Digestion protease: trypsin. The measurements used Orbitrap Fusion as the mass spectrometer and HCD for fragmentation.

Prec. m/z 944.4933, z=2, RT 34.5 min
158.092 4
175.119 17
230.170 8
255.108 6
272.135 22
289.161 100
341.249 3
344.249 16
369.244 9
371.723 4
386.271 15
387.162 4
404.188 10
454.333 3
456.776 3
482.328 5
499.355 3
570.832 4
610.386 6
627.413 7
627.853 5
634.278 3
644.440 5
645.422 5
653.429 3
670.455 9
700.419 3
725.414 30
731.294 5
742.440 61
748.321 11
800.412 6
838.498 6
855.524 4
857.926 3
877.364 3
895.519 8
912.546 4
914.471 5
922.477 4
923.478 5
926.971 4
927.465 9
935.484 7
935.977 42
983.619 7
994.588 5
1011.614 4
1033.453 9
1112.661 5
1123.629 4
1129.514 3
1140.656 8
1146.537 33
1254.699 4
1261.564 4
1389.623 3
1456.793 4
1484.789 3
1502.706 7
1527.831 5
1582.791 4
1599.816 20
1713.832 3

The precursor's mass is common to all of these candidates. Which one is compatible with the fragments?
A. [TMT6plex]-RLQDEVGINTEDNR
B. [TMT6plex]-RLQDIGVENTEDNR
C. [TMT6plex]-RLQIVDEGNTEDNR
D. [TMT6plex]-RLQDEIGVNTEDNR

Final answer: B, [TMT6plex]-RLQDIGVENTEDNR.

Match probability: 99%
Ion assignments:
- y2, 289.161
- b4, 742.440
- parent-NH3 2+, 935.977
- y10, 1146.537
- b4-NH3, 725.414
- y2-NH3, 272.135
- b12, 1599.816
- y1, 175.119
- b1, 386.271
- y6, 748.321
- y3, 404.188
- y9, 1033.453
- b8, 1140.656
- b6-NH3, 895.519
- intact tag, 230.170
- b3, 627.413
- parent-H2O 2+, 935.484
- y13, 1502.706
- a7, 983.619
- b5-NH3, 838.498
- b12 2+, 800.412
- b3-NH3, 610.386
- b7-NH3, 994.588
- a8, 1112.661
- b9 2+, 627.853
- y6-NH3, 731.294
- b2-NH3, 482.328
- b12-NH3, 1582.791
- b8 2+, 570.832
- y1-NH3, 158.092
- b6, 912.546
- b5, 855.524
- b7, 1011.614
- y11, 1261.564
- b8-NH3, 1123.629
- b9, 1254.699
- a11, 1456.793
- y3-NH3, 387.162
- b11, 1484.789
- y10-NH3, 1129.514
- y7, 877.364
- y5, 634.278
- b2, 499.355
- y12, 1389.623